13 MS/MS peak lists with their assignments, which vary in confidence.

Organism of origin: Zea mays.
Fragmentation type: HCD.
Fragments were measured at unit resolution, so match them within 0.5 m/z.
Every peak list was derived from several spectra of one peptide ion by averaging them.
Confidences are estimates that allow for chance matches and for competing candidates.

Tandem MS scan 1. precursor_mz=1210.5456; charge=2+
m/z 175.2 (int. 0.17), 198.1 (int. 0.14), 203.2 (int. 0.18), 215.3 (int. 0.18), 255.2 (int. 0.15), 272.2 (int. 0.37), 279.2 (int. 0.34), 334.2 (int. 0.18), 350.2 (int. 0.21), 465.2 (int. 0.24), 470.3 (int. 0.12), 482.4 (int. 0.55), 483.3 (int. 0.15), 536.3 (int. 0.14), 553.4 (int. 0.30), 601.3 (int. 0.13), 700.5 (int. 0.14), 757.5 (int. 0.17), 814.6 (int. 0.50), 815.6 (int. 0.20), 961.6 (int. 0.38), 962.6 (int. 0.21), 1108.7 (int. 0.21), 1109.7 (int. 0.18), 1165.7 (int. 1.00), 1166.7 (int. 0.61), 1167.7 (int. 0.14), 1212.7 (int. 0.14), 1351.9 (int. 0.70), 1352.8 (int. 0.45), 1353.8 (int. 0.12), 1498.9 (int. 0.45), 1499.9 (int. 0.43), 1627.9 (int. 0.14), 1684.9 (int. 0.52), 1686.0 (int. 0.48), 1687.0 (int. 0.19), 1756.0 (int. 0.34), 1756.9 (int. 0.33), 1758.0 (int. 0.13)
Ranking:
  M(+15.99)MADAEAGEFWGFFGGFAPLPR: 0.50
  MM(+15.99)ADAEAGEFWGFFGGFAPLPR: 0.45
What each peak is (first sequence):
175.2: y1
255.2: y2-NH3
272.2: y2
279.2: b2
350.2: b3
465.2: b4
482.4: y4
483.3: y4 isotope
536.3: b5
553.4: y5
700.5: y6
757.5: y7
814.6: y8
815.6: y8 isotope
961.6: y9
962.6: y9 isotope
1108.7: y10
1109.7: y10 isotope
1165.7: y11
1166.7: y11 isotope
1351.9: y12
1352.8: y12 isotope
1498.9: y13
1499.9: y13 isotope
1627.9: y14
1684.9: y15
1686.0: y15 isotope
1756.0: y16
1756.9: y16 isotope

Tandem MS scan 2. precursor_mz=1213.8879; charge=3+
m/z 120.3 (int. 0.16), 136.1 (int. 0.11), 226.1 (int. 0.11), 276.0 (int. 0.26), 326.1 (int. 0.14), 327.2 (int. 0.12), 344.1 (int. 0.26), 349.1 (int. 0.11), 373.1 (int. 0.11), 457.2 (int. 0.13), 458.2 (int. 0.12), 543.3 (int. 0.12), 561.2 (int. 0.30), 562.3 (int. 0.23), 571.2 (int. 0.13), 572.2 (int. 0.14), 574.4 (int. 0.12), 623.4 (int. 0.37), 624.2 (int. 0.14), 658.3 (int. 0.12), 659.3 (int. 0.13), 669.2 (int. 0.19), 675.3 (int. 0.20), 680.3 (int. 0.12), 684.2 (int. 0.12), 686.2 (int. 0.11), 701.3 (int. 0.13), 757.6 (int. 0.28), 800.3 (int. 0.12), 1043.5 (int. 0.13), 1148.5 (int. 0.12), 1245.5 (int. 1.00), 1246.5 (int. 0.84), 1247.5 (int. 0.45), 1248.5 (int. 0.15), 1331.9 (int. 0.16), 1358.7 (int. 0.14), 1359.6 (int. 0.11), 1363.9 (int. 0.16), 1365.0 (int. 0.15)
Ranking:
  NTQIDEVNETSLEM(+15.99)N(+0.98)ATVFQIPSQEENPDTTK: 0.40
  NTQIDEVNETSLEM(+15.99)NATVFQ(+0.98)IPSQEENPDTTK: 0.25
  NTQIDEVNETSLEM(+15.99)NATVFQIPSQ(+0.98)EENPDTTK: 0.20
  NTQIDEVN(+0.98)ETSLEM(+15.99)NATVFQIPSQEENPDTTK: 0.05
What each peak is (first sequence):
326.1: b3-H2O
344.1: b3
349.1: y3
457.2: b4
543.3: y5-H2O
561.2: y5
572.2: b5
623.4: y11++
658.3: y6-NH3
675.3: y6
684.2: b6-NH3
701.3: b6
800.3: b7
1148.5: y10
1245.5: y11
1358.7: y12
1359.6: y12 isotope
1363.9: y24++

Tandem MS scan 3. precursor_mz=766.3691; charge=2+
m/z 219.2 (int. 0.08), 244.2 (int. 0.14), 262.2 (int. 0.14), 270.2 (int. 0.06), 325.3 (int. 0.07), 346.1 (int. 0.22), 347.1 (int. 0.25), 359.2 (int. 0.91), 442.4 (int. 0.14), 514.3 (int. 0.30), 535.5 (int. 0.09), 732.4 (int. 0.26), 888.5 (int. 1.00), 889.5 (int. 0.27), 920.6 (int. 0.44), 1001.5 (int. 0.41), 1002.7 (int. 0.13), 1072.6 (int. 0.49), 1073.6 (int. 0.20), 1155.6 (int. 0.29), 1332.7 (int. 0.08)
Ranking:
  QAIM(+15.99)AIGVDEEPDK: 0.99
What each peak is:
244.2: y2-H2O
262.2: y2
359.2: y3
442.4: b4-H2O
514.3: b5-NH3
732.4: y6
888.5: y8
889.5: y8 isotope
1001.5: y9
1002.7: y9 isotope
1072.6: y10
1073.6: y10 isotope
1155.6: b11-H2O
1332.7: y12

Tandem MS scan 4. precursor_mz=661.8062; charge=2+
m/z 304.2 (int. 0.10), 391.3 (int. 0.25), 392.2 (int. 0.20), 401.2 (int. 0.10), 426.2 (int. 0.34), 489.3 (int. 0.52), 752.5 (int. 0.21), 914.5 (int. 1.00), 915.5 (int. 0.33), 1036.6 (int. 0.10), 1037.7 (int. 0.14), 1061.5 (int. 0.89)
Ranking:
  NFFYFDVADGK: 0.90
What each peak is:
391.3: b3-H2O
489.3: y5
914.5: y8
915.5: y8 isotope
1061.5: y9

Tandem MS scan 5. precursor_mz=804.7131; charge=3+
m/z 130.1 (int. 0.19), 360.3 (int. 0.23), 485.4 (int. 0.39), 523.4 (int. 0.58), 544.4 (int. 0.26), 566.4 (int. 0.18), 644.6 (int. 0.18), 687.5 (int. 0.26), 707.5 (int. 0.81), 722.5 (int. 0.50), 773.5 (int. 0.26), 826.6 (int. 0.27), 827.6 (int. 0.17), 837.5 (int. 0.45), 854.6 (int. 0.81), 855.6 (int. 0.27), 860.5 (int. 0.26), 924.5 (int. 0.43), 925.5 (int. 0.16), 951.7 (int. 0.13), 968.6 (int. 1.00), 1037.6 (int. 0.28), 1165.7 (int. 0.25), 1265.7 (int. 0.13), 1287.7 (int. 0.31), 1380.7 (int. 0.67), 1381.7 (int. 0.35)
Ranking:
  PGSRPVLFNFGDSNSDTGGM(+15.99)AAAK: 0.90
What each peak is:
130.1: y1-NH3
360.3: y4
566.4: a6
644.6: b12++
707.5: b7
722.5: y8
826.6: a8
837.5: y9
854.6: b8
855.6: b8 isotope
924.5: y10
925.5: y10 isotope
951.7: b9-NH3
968.6: b9
1287.7: b12

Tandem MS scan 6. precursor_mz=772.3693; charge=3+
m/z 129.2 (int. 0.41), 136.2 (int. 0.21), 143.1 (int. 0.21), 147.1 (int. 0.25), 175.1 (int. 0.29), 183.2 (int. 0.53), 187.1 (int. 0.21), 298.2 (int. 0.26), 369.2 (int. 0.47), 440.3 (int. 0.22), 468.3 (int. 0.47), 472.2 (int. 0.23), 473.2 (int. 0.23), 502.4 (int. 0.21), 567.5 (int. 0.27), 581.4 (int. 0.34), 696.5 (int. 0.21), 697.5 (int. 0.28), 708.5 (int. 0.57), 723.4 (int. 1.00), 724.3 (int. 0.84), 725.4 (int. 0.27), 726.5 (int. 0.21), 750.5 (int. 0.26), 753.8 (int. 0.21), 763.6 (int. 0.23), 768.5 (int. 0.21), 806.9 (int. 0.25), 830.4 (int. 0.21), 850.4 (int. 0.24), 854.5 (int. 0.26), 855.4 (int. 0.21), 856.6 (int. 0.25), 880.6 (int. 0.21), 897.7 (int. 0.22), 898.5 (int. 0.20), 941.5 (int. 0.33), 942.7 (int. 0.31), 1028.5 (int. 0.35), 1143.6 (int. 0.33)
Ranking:
  PISGLVQC(+57.02)STQ(+0.98)DSSGTDLVGHR: 0.55
  PISGLVQ(+0.98)C(+57.02)STQDSSGTDLVGHR: 0.40
What each peak is (first sequence):
175.1: y1
183.2: a2
298.2: b3
369.2: y3
440.3: a5
468.3: y4 or b5
567.5: b6
581.4: y5
696.5: y6
854.5: y8
941.5: y9
1028.5: y10
1143.6: y11

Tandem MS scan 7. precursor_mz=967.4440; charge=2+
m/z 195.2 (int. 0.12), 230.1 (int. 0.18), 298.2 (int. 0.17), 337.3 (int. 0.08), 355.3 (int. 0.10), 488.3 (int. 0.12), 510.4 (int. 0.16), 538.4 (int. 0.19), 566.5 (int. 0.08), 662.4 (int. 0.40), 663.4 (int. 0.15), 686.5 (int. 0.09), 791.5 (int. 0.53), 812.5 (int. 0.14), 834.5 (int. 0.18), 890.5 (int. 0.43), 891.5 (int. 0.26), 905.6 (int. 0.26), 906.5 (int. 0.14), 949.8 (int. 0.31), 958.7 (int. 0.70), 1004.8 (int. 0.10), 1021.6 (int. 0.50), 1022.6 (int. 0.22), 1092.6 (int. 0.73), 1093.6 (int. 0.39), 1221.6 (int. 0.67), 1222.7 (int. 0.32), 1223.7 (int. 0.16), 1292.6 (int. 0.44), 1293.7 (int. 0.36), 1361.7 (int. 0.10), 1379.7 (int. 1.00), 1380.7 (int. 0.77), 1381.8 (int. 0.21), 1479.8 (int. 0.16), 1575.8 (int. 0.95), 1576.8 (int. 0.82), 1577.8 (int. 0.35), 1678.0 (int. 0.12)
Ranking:
  QETPVSAEAMVESSSEPR: 0.99
What each peak is:
230.1: a2
488.3: y4
538.4: b5-NH3
662.4: y6
663.4: y6 isotope
791.5: y7
890.5: y8
891.5: y8 isotope
958.7: precursor-H2O++
1021.6: y9
1022.6: y9 isotope
1092.6: y10
1093.6: y10 isotope
1221.6: y11
1222.7: y11 isotope
1292.6: y12
1293.7: y12 isotope
1361.7: y13-H2O
1379.7: y13
1380.7: y13 isotope
1575.8: y15
1576.8: y15 isotope

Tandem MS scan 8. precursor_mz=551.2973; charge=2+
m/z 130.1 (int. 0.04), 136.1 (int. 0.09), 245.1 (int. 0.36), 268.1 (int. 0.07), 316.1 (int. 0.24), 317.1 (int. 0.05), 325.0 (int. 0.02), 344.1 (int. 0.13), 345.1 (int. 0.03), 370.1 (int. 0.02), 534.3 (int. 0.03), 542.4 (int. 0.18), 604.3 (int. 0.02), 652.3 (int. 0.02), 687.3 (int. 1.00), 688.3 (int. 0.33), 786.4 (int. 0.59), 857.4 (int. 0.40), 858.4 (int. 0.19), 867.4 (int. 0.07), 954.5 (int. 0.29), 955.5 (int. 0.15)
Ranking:
  M(+15.99)PAVGLGVWR: 0.90
What each peak is:
245.1: b2
316.1: b3
344.1: y2-NH3 or y6++
542.4: precursor-H2O++
687.3: y6
688.3: y6 isotope
786.4: y7
857.4: y8
858.4: y8 isotope
954.5: y9
955.5: y9 isotope

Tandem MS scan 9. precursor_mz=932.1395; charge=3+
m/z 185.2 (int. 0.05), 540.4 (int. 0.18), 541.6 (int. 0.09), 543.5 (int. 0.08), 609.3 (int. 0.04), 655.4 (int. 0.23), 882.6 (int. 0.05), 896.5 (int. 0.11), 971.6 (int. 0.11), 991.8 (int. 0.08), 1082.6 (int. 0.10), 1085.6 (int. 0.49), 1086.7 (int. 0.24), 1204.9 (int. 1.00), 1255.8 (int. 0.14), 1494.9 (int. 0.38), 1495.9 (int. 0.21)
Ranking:
  LSSVPSGGGAIDMGAPAAVAGGGAAPAEEAKK: 0.60
What each peak is:
896.5: y9-H2O
971.6: y10
991.8: y22++
1085.6: y12
1086.7: y12 isotope
1204.9: y28++
1255.8: y14
1494.9: y17
1495.9: y17 isotope

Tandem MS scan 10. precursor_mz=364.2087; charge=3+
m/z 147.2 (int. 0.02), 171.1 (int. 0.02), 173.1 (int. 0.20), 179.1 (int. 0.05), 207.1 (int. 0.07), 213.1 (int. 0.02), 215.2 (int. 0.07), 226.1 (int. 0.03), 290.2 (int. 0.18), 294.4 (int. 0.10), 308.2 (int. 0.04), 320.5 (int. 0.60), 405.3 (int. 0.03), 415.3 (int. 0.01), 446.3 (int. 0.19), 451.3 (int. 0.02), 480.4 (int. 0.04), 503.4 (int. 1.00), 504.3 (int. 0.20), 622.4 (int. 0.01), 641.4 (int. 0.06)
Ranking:
  LHSLHGVATR: 0.90
What each peak is:
226.1: b4++
294.4: b5++
320.5: y6++
446.3: y4
451.3: b4
480.4: y9-H2O++
503.4: y5
504.3: y5 isotope

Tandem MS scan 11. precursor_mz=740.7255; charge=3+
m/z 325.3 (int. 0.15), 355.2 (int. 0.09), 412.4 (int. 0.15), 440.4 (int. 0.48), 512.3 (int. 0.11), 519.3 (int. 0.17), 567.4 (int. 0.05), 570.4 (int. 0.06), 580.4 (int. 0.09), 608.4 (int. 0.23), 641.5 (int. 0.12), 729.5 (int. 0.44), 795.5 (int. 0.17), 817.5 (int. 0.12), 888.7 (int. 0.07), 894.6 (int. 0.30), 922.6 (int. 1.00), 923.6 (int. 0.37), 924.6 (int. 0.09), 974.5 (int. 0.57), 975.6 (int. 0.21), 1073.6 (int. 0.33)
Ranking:
  RAVIPAGEQPQVSASPIGEDAK: 0.90
What each peak is:
412.4: a4
440.4: b4
519.3: y5
580.4: a6
608.4: b6
729.5: y7
894.6: a9
922.6: b9
923.6: b9 isotope
974.5: y10
975.6: y10 isotope
1073.6: y11

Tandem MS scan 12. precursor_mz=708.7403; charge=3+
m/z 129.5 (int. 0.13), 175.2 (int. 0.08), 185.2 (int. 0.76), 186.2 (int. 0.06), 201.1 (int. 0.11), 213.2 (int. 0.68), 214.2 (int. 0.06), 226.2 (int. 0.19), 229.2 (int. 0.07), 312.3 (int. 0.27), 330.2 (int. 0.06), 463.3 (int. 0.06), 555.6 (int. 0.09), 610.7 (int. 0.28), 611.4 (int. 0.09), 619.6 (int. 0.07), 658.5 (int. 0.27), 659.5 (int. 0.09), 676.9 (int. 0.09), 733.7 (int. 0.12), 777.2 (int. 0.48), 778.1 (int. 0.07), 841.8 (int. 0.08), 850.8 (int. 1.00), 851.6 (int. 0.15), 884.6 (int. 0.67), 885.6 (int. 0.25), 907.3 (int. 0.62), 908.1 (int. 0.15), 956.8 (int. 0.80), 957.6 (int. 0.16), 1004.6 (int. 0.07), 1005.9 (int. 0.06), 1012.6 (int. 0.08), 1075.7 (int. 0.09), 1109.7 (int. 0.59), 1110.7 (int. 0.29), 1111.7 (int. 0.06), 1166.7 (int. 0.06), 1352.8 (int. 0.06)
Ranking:
  LVVLFSLDQPKPEPATLTR: 0.99
What each peak is:
175.2: y1
185.2: a2
213.2: b2
312.3: b3
555.6: y10++
610.7: y11-H2O++ or y11-NH3++
619.6: y11++
658.5: y6
676.9: y12++
733.7: y13++
777.2: y14++
841.8: y15-H2O++
850.8: y15++
884.6: y8
885.6: y8 isotope
907.3: y16++
956.8: y17++
1012.6: y9
1109.7: y10
1110.7: y10 isotope
1352.8: y12

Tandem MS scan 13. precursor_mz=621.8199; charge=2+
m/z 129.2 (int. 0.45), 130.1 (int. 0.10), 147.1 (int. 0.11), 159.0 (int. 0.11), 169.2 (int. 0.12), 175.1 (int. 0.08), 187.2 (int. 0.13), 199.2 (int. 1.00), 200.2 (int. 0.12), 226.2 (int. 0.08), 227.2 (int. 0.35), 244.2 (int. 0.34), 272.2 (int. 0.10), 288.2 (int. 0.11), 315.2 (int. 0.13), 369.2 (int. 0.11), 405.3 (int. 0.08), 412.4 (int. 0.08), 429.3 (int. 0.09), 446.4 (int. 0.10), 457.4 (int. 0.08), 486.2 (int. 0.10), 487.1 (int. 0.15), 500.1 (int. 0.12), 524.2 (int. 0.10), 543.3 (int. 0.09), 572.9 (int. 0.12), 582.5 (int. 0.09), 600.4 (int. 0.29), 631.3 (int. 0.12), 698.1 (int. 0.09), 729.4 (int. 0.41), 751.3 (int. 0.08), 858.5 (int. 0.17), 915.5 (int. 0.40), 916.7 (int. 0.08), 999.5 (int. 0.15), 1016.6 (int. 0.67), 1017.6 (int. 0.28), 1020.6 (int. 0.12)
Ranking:
  LLTGEEGNNAPK: 0.99
What each peak is:
129.2: y1-H2O
147.1: y1
199.2: a2
226.2: y2-H2O
227.2: b2
244.2: y2
315.2: y3
429.3: y4
543.3: y5
600.4: y6
729.4: y7
858.5: y8
915.5: y9
999.5: b10
1016.6: y10
1017.6: y10 isotope